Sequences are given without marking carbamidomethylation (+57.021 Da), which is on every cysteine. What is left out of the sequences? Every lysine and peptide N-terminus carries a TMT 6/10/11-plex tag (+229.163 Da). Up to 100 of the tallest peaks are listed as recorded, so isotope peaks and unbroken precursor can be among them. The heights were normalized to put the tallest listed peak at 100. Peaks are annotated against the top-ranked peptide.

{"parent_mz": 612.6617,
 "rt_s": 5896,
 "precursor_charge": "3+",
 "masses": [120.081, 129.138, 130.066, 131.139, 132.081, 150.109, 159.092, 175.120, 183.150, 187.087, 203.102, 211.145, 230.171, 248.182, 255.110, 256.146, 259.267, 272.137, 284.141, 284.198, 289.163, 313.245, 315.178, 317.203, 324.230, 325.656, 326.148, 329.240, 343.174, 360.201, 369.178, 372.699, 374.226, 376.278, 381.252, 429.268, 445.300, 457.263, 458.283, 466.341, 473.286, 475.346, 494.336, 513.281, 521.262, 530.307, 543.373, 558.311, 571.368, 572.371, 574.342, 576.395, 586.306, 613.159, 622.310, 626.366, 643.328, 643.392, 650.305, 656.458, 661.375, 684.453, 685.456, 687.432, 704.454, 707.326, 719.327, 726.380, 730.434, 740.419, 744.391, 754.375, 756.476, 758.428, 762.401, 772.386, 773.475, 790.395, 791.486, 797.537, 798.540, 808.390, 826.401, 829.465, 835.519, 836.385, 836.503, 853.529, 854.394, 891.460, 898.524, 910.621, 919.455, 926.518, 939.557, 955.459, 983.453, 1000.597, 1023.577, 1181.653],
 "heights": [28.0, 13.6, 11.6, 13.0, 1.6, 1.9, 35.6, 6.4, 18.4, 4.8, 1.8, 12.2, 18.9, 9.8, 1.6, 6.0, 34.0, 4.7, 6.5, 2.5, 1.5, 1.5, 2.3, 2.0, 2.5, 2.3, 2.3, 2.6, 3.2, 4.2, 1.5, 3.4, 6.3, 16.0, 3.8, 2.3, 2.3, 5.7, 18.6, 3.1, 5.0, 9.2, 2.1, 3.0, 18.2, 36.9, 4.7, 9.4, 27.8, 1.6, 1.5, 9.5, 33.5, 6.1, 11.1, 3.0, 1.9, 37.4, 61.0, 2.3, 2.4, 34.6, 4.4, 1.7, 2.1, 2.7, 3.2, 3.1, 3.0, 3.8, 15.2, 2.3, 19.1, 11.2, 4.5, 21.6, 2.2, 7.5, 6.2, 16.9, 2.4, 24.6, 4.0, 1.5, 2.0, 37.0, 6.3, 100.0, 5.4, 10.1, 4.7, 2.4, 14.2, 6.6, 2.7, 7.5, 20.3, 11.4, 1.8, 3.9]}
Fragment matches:
mz,ion
175.120,y1
289.163,y2
360.201,y3
473.286,y4
530.307,y5
643.392,y6
756.476,y7
853.529,y8
1000.597,y9
317.203,b1
374.226,b2
521.262,b3
650.305,b4
836.385,b5
983.453,b6
272.137,y2-17
343.174,y3-17
513.281,y5-17
626.366,y6-17
836.503,y8-17
457.263,b3-64
586.306,b4-64
772.386,b5-64
919.455,b6-64
622.310,a4
808.390,a5
955.459,a6
183.150,internal PL-28
211.145,internal PL
284.198,internal LLG
324.230,internal PLL
381.252,internal PLLG
494.336,internal PLLGL
120.081,imm. F
159.092,imm. W
230.171,whole tag
129.138,tag reporter
131.139,tag reporter
Candidate: SGM(+15.99)EWFPLLGLANR
Probability correct: 0.99
Monoisotopic mass: 1834.9603 Da
Precursor error: +1.6 ppm
Matched intensity: 63%
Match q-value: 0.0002
Protein: RNA-binding protein YlxQ (rulQ, P32729)
Position in protein: 2-15

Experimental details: The sample under study is from Bacillus subtilis PY79. Experimental condition: strain: PY79; material: mature spores; extract: high pH reversed-phase peptide fraction; fraction: 8. The proteins were cleaved with trypsin. The spectra were recorded on Orbitrap Fusion.